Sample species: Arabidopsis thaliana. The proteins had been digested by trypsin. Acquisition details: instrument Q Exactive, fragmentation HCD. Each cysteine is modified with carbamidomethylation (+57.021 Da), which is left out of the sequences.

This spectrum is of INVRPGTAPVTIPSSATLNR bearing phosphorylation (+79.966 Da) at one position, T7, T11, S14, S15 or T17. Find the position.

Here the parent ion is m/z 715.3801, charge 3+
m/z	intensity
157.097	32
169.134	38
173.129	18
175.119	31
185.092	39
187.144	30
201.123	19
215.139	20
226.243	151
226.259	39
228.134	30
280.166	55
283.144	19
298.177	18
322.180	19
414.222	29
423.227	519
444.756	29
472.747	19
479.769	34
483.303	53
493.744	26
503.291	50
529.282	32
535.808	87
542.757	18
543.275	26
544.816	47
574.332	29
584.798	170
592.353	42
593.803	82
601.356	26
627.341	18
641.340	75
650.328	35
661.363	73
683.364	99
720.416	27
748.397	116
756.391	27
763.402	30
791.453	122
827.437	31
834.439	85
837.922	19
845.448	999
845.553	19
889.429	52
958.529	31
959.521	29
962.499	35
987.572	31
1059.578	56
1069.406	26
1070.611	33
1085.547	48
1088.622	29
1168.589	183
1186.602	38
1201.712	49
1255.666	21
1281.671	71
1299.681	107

T7 fits b8 at 889.429, y10 at 1059.578 and b10 at 1085.547; the alternative, T11, fails to. The assignment to T7 agrees with y8++ at 423.227, y7 at 748.397 and y8 at 845.448, while the assignment to S14 does not. A modification at T7 accounts for y8++ at 423.227, y7 at 748.397 and y8 at 845.448, whereas one at S15 does not. Result: site T7, INVRPGT[+79.9663]APVTIPSSATLNR.

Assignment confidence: 99%
Fragment assignments:
y1: 175.119
y4: 503.291
y5: 574.332
y6: 661.363
y7: 748.397
y8: 845.448
y8++: 423.227
y9: 958.529
y9++: 479.769
y10: 1059.578
b2: 228.134
b4: 483.303
b8: 889.429
b9++: 493.744
b10: 1085.547
b10++: 543.275
b11: 1186.602
b11++: 593.803
b12: 1299.681
y6-H2O++: 322.180
y8-H2O: 827.437
y8-H2O++: 414.222
b7-H3PO4: 720.416
b8-H3PO4: 791.453
b9-H3PO4++: 444.756
b10-H3PO4: 987.572
b11-H3PO4: 1088.622
b11-H2O: 1168.589
b11-H3PO4++: 544.816
b11-H2O++: 584.798
b12-H3PO4: 1201.712
b12-H2O: 1281.671
b12-H3PO4++: 601.356
b12-H2O++: 641.340
int PS-CO: 157.097
int VT-CO: 173.129
int PS: 185.092
int TI-CO: 187.144
int VT: 201.123
int TI: 215.139
int PVT-H2O: 280.166
int PVT: 298.177